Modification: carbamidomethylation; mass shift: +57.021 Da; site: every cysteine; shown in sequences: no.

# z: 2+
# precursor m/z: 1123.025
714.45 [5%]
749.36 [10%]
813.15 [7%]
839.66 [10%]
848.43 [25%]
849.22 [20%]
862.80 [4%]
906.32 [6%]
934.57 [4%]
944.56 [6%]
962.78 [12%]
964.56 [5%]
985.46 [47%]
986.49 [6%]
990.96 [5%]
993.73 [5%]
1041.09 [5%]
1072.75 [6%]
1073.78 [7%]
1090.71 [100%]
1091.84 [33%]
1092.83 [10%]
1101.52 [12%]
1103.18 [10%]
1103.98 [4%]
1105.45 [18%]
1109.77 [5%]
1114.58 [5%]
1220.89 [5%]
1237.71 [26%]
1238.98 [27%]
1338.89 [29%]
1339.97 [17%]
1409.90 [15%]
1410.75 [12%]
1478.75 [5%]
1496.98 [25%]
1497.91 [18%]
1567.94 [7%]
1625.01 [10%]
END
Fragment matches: 862.80 (y7) | 993.73 (y8 +M) | 1090.71 (y9 +P) | 1237.71 (y10 +F) | 1338.89 (y11 +T) | 1409.90 (y12 +A) | 1496.98 (y13 +S) | 1567.94 (y14 +A) | 1625.01 (y15 +G) | 813.15 (y15++) | 906.32 (y17++ +DA) | 934.57 (y18++ +G) | 985.46 (y19++ +T) | 749.36 (b8) | 1072.75 (y9-H2O) | 1073.78 (y9-NH3) | 1220.89 (y10-NH3) | 1478.75 (y13-H2O) | 839.66 (y16-H2O++) | 1091.84 (y9 13C) | 1339.97 (y11 13C) | 1410.75 (y12 13C) | 1497.91 (y13 13C)
ID: FETGDAGASATFPMQCSALRK
Posterior probability: 0.99
Modifications: only the fixed ones
Elemental formula: C95H149N27O32S2
Organism: Mus musculus

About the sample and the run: The sample originates from Mus musculus. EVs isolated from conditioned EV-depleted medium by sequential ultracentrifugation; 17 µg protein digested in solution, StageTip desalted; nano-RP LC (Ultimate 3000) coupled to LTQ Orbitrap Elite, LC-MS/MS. Sample details: strain: 4T1; material: extracellular vesicles; treatment: vehicle (cremophor); time: 72 h; medium: EV-depleted medium with 5% FBS. Instrument = LTQ Orbitrap Elite. Expect fragment mass errors of up to 0.5 m/z.